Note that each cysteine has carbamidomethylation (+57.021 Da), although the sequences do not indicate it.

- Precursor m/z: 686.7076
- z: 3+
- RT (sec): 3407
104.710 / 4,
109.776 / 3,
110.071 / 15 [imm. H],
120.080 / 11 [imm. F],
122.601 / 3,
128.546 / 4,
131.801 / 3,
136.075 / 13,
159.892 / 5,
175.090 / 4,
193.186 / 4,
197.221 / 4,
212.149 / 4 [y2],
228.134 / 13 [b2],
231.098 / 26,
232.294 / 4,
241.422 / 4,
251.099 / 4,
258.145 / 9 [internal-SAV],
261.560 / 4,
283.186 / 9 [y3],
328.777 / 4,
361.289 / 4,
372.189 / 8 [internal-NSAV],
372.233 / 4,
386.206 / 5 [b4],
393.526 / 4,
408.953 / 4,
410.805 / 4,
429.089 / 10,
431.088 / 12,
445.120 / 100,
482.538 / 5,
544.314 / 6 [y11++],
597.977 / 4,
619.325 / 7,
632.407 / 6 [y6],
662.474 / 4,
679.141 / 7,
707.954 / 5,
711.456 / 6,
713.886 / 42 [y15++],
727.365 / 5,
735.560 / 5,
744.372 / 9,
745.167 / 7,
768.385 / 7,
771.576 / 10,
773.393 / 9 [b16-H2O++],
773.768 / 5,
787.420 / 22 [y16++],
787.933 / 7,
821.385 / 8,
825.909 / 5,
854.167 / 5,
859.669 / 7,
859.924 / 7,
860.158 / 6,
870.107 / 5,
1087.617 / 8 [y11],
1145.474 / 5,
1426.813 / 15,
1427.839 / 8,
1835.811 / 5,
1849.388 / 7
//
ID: LNSAVFPGGQGGPLMHVIAGK[Label:13C(6)15N(2)]
ID confidence: 90%
Formula: C86[13C]6H148N24[15N]2O25S; Precursor mass error: +1.8 ppm; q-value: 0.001; From protein: Serine hydroxymethyltransferase (glyA, Q8XA55); Protein's organism: Escherichia coli; Stretches of unproven order: L1-N2, S3-A4, P7-Q10, G11-M15, H16-I18, G20-K21

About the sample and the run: Sampled organism(s): Escherichia coli. SILAC-labelled E. coli lysates were enriched for proteins binding immobilised promoter DNA versus scrambled DNA, digested and analysed by LC-MS/MS on an LTQ Orbitrap Elite. The enzyme used for digestion was trypsin. Fragmentation: HCD; instrument: LTQ Orbitrap Elite.